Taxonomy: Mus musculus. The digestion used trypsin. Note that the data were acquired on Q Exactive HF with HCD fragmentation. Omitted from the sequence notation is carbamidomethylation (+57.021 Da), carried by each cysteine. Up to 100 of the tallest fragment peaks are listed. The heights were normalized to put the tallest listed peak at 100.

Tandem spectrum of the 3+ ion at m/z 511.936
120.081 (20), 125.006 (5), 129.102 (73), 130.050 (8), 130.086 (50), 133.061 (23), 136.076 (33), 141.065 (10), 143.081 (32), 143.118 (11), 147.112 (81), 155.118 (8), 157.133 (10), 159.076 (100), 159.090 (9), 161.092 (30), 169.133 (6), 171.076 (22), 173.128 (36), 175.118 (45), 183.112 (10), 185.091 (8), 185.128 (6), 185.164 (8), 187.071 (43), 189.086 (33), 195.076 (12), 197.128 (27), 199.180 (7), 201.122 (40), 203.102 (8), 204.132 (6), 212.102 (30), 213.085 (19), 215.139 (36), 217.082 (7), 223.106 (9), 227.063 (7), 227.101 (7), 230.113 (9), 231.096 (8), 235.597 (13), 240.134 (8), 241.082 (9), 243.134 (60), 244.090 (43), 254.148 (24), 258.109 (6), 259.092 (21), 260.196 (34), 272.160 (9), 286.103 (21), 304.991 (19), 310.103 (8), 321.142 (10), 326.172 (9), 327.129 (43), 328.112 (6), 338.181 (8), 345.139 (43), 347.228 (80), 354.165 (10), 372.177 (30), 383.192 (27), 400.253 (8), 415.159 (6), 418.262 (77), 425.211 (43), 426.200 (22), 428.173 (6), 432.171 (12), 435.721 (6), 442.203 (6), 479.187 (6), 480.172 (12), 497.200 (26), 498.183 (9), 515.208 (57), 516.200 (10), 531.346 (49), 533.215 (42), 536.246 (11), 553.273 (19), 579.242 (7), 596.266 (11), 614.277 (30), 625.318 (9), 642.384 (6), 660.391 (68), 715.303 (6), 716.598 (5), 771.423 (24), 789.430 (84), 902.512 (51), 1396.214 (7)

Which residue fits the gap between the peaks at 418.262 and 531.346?
The peaks are 113.084 apart, matching leucine or isoleucine (L/I) with residue mass 113.084.

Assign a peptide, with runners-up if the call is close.
STDQTVLEELASIK (confidence 0.99)

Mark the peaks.
129.102  y1-H2O
130.086  y1-NH3
141.065  int. AS-H2O
147.112  y1
157.133  int. LA-CO
159.076  int. AS
161.092  a2
171.076  b2-H2O
185.128  int. LA
189.086  b2
201.122  y4-NH3++
212.102  int. QT-H2O
215.139  int. LE-CO
217.082  int. TD
230.113  int. QT
231.096  int. EE-CO
241.082  int. EE-H2O
243.134  int. LE
244.090  int. DQ
254.148  int. LAS-H2O
259.092  int. EE
260.196  y2
272.160  int. LAS
286.103  b3-H2O
327.129  int. TDQ-H2O
345.139  int. TDQ
347.228  y3
354.165  int. LEE-H2O
372.177  int. LEE
400.253  y4-H2O
418.262  y4
432.171  b4
515.208  b5-H2O
531.346  y5
533.215  b5
614.277  b6-H2O
642.384  y6-H2O
660.391  y6
771.423  y7-H2O
789.430  y7
902.512  y8

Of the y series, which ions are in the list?
y1, y2, y3, y4, y5, y6, y7 and y8.